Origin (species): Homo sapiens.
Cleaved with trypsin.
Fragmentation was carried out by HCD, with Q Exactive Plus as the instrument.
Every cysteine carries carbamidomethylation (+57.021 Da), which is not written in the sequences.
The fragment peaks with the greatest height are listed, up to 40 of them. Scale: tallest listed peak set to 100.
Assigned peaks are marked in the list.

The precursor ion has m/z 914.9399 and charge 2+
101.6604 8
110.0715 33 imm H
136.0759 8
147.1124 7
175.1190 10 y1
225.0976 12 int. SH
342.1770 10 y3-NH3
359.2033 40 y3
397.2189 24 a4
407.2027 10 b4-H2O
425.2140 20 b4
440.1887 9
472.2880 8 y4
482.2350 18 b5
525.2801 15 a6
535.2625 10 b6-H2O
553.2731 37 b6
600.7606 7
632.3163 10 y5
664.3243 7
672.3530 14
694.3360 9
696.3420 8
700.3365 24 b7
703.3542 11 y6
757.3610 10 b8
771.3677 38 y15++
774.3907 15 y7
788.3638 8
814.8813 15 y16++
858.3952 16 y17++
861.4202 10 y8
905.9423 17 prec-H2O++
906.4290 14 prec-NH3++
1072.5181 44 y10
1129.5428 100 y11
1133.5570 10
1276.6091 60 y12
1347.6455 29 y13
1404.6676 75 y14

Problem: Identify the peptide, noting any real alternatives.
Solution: ISSHGAFGPNSAACLPSR
How sure: 0.99

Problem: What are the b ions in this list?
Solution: b4, b5, b6, b7 and b8.